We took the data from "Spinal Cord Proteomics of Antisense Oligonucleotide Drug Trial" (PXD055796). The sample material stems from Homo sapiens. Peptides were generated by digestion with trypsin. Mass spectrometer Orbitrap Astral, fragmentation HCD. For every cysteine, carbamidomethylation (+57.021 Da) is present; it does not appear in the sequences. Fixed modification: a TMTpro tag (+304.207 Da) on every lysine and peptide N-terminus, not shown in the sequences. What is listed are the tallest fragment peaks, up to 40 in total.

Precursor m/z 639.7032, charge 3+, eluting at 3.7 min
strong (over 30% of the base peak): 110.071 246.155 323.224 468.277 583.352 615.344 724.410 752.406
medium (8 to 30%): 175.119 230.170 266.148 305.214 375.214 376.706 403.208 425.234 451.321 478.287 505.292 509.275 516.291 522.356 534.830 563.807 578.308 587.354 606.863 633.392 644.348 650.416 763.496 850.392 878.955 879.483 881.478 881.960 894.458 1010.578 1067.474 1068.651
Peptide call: YFHPPAHLQAK [99%]
Modified residues: only the fixed ones
Elemental formula: C79[13C]14H139N19[15N]4O20
Mass error: -2.1 ppm
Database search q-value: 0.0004
Observed mass: 1916.088 Da
Residues whose order the peaks leave open: P5-A6
Annotated peaks:
* 451.321 = y1+
* 522.356 = y2+
* 650.416 = y3+
* 763.496 = y4+
* 1068.651 = y7+
* 534.830 = y7++
* 583.352 = y8++
* 468.277 = b1+
* 615.344 = b2+
* 752.406 = b3+
* 376.706 = b3++
* 425.234 = b4++
* 509.275 = b6++
* 633.392 = y3-NH3+
* 587.354 = a2+
* 724.410 = a3+
* 266.148 = internal PPA
* 403.208 = internal HPPA
* 516.291 = internal PPAHL
* 644.348 = internal PPAHLQ
* 110.071 = imm(H)
* 305.214 = whole tag